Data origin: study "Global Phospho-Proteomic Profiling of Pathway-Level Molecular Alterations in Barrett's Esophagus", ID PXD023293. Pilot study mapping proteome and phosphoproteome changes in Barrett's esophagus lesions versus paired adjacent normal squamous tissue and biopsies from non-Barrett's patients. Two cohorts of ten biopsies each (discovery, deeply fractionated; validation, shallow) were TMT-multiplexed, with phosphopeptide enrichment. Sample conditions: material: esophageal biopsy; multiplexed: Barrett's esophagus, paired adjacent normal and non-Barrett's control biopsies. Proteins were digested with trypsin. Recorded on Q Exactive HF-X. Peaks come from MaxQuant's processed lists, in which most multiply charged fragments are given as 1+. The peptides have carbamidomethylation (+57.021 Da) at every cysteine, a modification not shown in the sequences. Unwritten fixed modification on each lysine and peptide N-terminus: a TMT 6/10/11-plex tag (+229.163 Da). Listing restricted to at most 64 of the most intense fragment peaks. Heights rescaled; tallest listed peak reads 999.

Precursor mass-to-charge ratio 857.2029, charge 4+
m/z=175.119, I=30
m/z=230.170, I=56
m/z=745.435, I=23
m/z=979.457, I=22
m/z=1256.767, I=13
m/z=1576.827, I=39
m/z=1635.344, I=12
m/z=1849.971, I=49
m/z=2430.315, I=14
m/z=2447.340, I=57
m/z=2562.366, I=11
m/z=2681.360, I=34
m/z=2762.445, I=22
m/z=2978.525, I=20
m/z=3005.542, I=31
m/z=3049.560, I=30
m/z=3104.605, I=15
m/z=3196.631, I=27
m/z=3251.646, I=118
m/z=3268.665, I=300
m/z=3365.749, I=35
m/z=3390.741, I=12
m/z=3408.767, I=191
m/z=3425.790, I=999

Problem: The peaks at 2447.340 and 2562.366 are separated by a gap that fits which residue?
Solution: Delta = 115.026; match: aspartate (D) (residue mass 115.027).

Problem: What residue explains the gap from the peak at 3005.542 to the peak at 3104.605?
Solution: The distance between the peaks is 99.063, which fits the residue mass of valine (V), 99.068.

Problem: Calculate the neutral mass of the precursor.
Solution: That works out to 3424.782 Da: (m/z − 1.00728) × 4.

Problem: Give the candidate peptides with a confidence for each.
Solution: FASEAEDKIREDCCPGKPLNVFR [99%]

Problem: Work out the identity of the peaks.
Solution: 3425.790 -> precursor; 2447.340 -> y16; 230.170 -> cleaved tag; 1849.971 -> b12; 1576.827 -> y11; 2681.360 -> b17; 3005.542 -> b20; 175.119 -> y1; 3049.560 -> y22; 745.435 -> y6; 979.457 -> b7; 2762.445 -> y19; 2978.525 -> y21; 3104.605 -> b21; 2430.315 -> y16-NH3; 1256.767 -> y9; 2562.366 -> y17

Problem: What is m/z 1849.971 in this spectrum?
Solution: The m/z 1849.971 peak is b12, meaning the first 12 residues (FASEAEDKIRED), charge 1+.

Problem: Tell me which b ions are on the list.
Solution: b7, b12, b17, b20 and b21.

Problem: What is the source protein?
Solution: Leucine--tRNA ligase, cytoplasmic (LARS1, Q9P2J5), residues 1040 to 1062.